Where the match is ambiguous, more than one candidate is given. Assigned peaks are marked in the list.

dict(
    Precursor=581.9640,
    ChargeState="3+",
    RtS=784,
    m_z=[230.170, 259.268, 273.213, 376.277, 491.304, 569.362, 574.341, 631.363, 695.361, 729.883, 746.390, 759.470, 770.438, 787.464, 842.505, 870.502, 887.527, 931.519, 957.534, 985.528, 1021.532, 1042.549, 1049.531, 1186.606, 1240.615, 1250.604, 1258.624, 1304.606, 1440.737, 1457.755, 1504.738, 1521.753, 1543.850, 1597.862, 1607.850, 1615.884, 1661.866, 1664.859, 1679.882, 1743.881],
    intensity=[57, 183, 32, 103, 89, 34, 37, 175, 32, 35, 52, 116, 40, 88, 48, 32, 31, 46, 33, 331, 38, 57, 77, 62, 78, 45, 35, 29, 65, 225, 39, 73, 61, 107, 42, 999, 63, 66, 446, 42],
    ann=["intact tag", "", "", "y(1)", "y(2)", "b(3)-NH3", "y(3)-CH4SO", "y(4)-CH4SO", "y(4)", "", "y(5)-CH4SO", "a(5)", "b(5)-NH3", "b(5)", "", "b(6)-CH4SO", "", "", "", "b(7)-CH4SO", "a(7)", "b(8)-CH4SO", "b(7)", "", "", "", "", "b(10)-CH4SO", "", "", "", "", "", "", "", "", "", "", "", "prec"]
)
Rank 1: (+229.16)-RTVSNM(+15.99)DGM(+15.99)DK(+229.16)
Confidence in the match: 90%
Precursor mass error: +0.3 ppm; Cleavages seen: 4 of 10; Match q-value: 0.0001; Species: Bacillus subtilis; Residues the ladder does not order: R1-N5, M6-D7, G8-M9

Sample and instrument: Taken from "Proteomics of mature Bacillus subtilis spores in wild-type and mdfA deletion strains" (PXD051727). The origin of the sample is Bacillus subtilis PY79. The protein sample was treated with trypsin for digestion. Mass spectrometer: Orbitrap Fusion.